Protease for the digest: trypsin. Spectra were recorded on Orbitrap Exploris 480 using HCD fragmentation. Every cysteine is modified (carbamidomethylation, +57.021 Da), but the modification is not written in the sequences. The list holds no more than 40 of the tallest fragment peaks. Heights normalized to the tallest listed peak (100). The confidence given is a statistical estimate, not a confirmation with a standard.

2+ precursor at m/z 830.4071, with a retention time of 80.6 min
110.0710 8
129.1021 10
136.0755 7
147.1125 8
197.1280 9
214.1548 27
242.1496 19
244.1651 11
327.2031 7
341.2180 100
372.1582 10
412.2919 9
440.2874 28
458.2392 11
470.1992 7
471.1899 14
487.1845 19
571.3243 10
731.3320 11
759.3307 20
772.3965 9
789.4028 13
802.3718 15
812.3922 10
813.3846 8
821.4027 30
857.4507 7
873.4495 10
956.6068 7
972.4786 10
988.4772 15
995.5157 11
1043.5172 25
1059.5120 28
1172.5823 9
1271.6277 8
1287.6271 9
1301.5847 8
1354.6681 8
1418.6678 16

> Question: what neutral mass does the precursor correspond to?
1658.800 Da, the result of (m/z minus 1.00728) times 2.

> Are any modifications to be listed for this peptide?
Yes. Modification entry: oxidation on M12.

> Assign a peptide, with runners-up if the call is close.
- QLMDIADTGNIM[+15.9949]PPK 98%

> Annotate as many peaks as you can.
147.1125,y(1)
244.1651,y(2)
341.2180,y(3)
772.3965,y(7)
873.4495,y(8)
988.4772,y(9)
1059.5120,y(10)
1287.6271,y(12)
1418.6678,y(13)
242.1496,b(2)
129.1021,y(1)-H2O
995.5157,y(10)-CH4SO
1354.6681,y(13)-CH4SO
471.1899,b(4)-NH3
1301.5847,b(12)-H2O
214.1548,a(2)
821.4027,precursor-H2O++